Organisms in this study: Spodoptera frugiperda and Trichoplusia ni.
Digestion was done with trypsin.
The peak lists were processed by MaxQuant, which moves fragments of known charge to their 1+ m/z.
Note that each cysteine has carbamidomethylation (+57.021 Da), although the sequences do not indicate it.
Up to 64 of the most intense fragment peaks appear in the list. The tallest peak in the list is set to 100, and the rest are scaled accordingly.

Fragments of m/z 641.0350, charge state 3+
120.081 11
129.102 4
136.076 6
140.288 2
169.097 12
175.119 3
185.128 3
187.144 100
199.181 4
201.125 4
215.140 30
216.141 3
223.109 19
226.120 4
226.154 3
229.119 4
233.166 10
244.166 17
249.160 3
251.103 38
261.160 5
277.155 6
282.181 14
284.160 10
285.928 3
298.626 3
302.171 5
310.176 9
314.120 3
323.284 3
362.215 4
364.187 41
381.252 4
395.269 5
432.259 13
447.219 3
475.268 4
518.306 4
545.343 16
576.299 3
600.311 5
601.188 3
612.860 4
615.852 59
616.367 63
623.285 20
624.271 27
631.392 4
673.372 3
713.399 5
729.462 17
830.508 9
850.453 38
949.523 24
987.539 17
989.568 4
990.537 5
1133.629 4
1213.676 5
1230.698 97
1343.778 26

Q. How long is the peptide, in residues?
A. Residues: 17.

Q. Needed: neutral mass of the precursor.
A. Mass (neutral) 1920.083 Da, computed as (m/z − 1.00728) × 3.

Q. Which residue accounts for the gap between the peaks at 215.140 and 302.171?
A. With a residue mass of 87.032, serine (S) matches the gap of 87.031.

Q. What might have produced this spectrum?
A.
#1 TLSYILPAIVHINNQPK 99%

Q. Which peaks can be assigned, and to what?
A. 129.102 is y1-H2O, 136.076 is imm Y, 169.097 is internal-PA, 185.128 is internal-AI, 187.144 is a2, 201.125 is internal-LS, 215.140 is b2, 223.109 is internal-SY-CO, 226.120 is internal-QP, 226.154 is y2-H2O, 244.166 is y2, 249.160 is internal-YI-CO, 251.103 is internal-SY, 277.155 is internal-YI, 282.181 is internal-LPA, 284.160 is b3-H2O, 302.171 is b3, 364.187 is internal-LSY, 381.252 is internal-PAIV, 395.269 is internal-ILPA, 447.219 is b4-H2O, 475.268 is y8++, 518.306 is internal-PAIVH, 600.311 is y5, 615.852 is y11++, 631.392 is internal-PAIVHI, 713.399 is y6, 850.453 is y7, 949.523 is y8, 1213.676 is y11-NH3, 1230.698 is y11, 1343.778 is y12

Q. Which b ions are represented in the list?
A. b2 and b3.